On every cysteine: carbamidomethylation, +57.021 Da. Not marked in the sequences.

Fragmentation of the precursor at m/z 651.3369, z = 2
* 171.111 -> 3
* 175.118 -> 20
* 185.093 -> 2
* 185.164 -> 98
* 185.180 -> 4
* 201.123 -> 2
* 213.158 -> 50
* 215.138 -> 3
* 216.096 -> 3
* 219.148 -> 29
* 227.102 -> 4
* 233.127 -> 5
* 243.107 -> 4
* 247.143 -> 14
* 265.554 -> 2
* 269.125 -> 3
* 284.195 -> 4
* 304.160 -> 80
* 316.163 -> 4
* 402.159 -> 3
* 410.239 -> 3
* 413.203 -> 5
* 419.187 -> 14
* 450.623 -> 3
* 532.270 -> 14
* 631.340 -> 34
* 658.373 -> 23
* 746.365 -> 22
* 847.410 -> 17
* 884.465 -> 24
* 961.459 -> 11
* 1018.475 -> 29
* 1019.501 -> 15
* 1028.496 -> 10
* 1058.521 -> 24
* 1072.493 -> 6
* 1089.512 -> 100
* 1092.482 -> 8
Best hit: LVAGNTDVLDER
Certainty: confident, 99%
Formula: C54H92N16O21
Calculated monoisotopic mass: 1300.6623 Da
Precursor error: -2.3 ppm
Intensity explained: 73%
Cleavages seen: 10 of 11
Observed mass: 1300.659 Da
Peptide ends: one end was not made by the enzyme
Residues the ladder does not order: L1-V2
Explained peaks:
* 171.111 -> 3 "internal-VA"
* 175.118 -> 20 "y1"
* 185.093 -> 2 "?"
* 185.164 -> 98 "a2"
* 185.180 -> 4 "?"
* 201.123 -> 2 "?"
* 213.158 -> 50 "b2"
* 215.138 -> 3 "?"
* 216.096 -> 3 "internal-NT"
* 219.148 -> 29 "?"
* 227.102 -> 4 "?"
* 233.127 -> 5 "?"
* 243.107 -> 4 "internal-AGN"
* 247.143 -> 14 "?"
* 265.554 -> 2 "?"
* 269.125 -> 3 "?"
* 284.195 -> 4 "b3"
* 304.160 -> 80 "y2"
* 316.163 -> 4 "?"
* 402.159 -> 3 "y3-17"
* 410.239 -> 3 "?"
* 413.203 -> 5 "?"
* 419.187 -> 14 "y3"
* 450.623 -> 3 "?"
* 532.270 -> 14 "y4"
* 631.340 -> 34 "y5"
* 658.373 -> 23 "?"
* 746.365 -> 22 "y6"
* 847.410 -> 17 "y7"
* 884.465 -> 24 "?"
* 961.459 -> 11 "y8"
* 1018.475 -> 29 "y9"
* 1019.501 -> 15 "?"
* 1028.496 -> 10 "?"
* 1058.521 -> 24 "?"
* 1072.493 -> 6 "y10-17"
* 1089.512 -> 100 "y10"
* 1092.482 -> 8 "?"

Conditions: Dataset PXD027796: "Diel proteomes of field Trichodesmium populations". Hand-picked colonies rinsed in filtered seawater, collected on 0.2 µm filters and flash frozen; SDS protein extraction, tube-gel trypsin digestion; 4 h C18 nanoLC gradient on a Q Exactive HF, MS1 m/z 380-1280, data-dependent acquisition. The protease here was trypsin. Spectra from Q Exactive HF.